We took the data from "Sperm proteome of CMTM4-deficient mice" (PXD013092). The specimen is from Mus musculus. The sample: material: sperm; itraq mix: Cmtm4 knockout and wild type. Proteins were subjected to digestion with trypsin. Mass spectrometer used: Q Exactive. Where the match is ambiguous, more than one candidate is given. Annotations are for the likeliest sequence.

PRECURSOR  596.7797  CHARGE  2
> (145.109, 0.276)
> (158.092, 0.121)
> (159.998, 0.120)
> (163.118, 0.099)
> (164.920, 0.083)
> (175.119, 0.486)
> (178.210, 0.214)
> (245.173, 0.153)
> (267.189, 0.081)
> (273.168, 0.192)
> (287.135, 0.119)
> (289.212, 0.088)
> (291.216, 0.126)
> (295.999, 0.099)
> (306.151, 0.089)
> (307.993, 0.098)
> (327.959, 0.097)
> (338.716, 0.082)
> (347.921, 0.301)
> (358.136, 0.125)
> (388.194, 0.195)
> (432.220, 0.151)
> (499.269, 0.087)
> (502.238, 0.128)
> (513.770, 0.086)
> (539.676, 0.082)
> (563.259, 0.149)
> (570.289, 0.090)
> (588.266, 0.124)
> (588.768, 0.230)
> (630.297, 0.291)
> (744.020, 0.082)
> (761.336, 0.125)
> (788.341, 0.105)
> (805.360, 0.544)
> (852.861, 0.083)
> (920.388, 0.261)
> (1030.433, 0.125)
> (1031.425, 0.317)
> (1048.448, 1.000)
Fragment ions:
m/z 805.360: y6
m/z 175.119: y1
m/z 630.297: b4
m/z 145.109: cleaved tag
m/z 920.388: y7
m/z 388.194: b2
m/z 273.168: b1
m/z 245.173: a1
m/z 432.220: y3
m/z 563.259: y4
m/z 502.238: b3
m/z 358.136: DNQ internal
m/z 761.336: b5
m/z 588.266: precursor-NH3 2+
m/z 158.092: y1-NH3
m/z 287.135: y2-NH3
m/z 788.341: y6-NH3
Top hit: [+144.1021]-QDNQMQER (0.99)
Modifications: an iTRAQ 4-plex tag on the N-terminus
Calculated monoisotopic mass: 1191.5424 Da
Precursor mass error: +2.0 ppm
Intensity explained: 49%
Protein match: Testis-expressed protein 54 (Tex54, G3UW99)
Species: Mus musculus
Neutral mass: 1191.545 Da
Residues whose order the peaks leave open: Q6-E7